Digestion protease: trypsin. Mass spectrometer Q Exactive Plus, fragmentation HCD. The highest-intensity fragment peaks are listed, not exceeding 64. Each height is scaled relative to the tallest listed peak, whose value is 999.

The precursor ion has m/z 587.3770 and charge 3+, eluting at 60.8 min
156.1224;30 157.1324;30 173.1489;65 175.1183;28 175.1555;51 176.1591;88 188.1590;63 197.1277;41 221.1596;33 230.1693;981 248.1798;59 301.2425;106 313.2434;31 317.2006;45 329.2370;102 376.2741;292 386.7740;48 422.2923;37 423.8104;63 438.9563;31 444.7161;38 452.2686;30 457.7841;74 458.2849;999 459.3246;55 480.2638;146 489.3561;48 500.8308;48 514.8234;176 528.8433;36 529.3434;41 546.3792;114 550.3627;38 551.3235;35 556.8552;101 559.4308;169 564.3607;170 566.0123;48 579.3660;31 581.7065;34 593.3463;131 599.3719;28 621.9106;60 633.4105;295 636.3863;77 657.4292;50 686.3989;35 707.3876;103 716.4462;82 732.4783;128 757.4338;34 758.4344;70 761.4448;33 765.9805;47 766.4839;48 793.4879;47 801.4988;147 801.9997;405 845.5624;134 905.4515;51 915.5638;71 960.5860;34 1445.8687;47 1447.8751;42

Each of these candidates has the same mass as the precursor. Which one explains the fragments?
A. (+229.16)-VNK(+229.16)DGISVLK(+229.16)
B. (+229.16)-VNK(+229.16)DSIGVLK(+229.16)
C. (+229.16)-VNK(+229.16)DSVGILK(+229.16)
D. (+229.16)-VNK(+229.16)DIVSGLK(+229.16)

Best fit: D
Count of matched b and y ions: 9 for A, 9 for B, 9 for C and 14 for D.

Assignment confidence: 0.99
Assignments: cleaved tag (230.1693) | a1+ (301.2425) | b1+ (329.2370) | y1+ (376.2741) | b4++ (458.2849) | y2+ (489.3561) | b5++ (514.8234) | y3+ (546.3792) | b6++ (564.3607) | prec-NH3+++ (581.7065) | y4+ (633.4105) | b8++ (636.3863) | y9++ (716.4462) | y5+ (732.4783) | y6+ (845.5624) | b4+ (915.5638) | y7+ (960.5860)